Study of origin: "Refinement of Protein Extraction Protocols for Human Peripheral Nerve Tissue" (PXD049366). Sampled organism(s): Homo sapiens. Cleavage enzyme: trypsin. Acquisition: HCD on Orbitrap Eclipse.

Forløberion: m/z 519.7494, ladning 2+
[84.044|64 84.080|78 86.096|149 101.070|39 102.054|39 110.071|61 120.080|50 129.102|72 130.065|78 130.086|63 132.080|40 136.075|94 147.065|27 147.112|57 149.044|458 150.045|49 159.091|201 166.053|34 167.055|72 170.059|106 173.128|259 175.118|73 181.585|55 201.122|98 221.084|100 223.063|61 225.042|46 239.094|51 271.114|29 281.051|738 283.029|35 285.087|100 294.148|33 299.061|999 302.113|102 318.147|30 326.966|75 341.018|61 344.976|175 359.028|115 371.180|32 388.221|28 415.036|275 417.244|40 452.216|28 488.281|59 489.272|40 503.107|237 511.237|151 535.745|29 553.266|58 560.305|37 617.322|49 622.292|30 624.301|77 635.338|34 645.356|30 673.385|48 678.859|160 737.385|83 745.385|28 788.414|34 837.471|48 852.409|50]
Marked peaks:
147.112  y1 +K
294.148  y2 +M[+15.9949]
452.216  y4 +GT
553.266  y5 +T
624.301  y6 +A
737.385  y7 +L
852.409  y8 +D
302.113  b2 +WD
129.102  y1-H2O
130.086  y1-NH3
388.221  y4-CH4SO
560.305  y6-CH4SO
673.385  y7-CH4SO
788.414  y8-CH4SO
511.237  p-NH3^2+
84.080  imm K-NH3
86.096  imm L/I
159.091  imm W
Leading candidate: WDLATGTM[+15.9949]K 0.98
Modified residues: oxidation on M8
Chemical formula: C45H71N11O15S
Protein: Hemopexin (HPX, P02790)
Precursor neutral mass: 1037.484 Da
Order not shown by the fragments: G6-T7